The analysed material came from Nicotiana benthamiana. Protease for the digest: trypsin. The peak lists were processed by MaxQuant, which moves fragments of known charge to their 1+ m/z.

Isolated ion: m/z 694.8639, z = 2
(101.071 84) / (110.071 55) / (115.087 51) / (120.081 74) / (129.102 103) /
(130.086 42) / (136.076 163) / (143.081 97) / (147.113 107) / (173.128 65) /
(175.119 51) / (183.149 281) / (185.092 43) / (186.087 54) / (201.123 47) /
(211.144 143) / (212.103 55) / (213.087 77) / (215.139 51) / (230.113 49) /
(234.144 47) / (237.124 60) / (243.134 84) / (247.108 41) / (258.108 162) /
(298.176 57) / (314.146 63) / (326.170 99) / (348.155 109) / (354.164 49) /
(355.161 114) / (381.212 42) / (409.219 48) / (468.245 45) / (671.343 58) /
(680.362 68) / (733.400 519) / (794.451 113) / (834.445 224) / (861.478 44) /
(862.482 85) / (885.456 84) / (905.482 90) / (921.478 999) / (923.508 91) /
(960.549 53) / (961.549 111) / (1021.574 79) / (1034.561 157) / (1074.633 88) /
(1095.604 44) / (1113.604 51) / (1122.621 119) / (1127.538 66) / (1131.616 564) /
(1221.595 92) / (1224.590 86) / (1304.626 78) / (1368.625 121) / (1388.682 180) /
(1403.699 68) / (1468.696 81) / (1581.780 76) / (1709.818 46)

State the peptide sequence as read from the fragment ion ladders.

With a charge of 2+, the precursor at m/z 694.8639 amounts to 1387.713 Da as a neutral molecule.

Starting from water plus a proton (19.018), the y series reads from the C-terminus:
y1 175.119: +156.101 = R
y3 409.219: +234.100 = maybe A + Y, or F + S, or H + P; order not shown
y ion 733.400: +324.181 = a gap, left open
y ion 834.445: +101.045 = T
y ion 921.478: +87.033 = S
y ion 1034.561: +113.083 = L/I
y ion 1131.616: +97.055 = P
The whole peptide (MH+) lies 257.10 above the last y ion, matching maybe A + W, or E + Q; order not shown

b series read N-terminus first; origin at a proton (1.007):
b2 143.081: +142.074 = a gap consistent with A + A
b3 258.108: +115.027 = D
b4 355.161: +97.053 = P
b5 468.245: +113.084 = L/I

These steps get as far as [gap 142.074]DPLST[gap 324.181][gap 234.100]R, leaving the gaps open. I and L are not distinguished.

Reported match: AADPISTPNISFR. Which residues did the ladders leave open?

142.074 Da is AA, whose residues add up to 142.074.
324.181 Da is PNI, whose residues add up to 324.180.
234.100 Da is SF, whose residues add up to 234.100.
Calculated mass 1387.710 Da; observed 1387.713 Da.

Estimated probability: 99%
What each peak is: a2 = 115.087, Imm-F = 120.081, b2 = 143.081, internal IS-CO = 173.128, y1 = 175.119, internal PI-CO = 183.149, internal DP-CO = 185.092, internal IS = 201.123, internal PI = 211.144, internal PN = 212.103, internal DP = 213.087, a3 = 230.113, b3 = 258.108, internal PIS = 298.176, internal DPI = 326.170, b4 = 355.161, y3 = 409.219, b5 = 468.245, y6 = 733.400, y7 = 834.445, y8 = 921.478, y9 = 1034.561, y10-H2O = 1113.604, y10 = 1131.616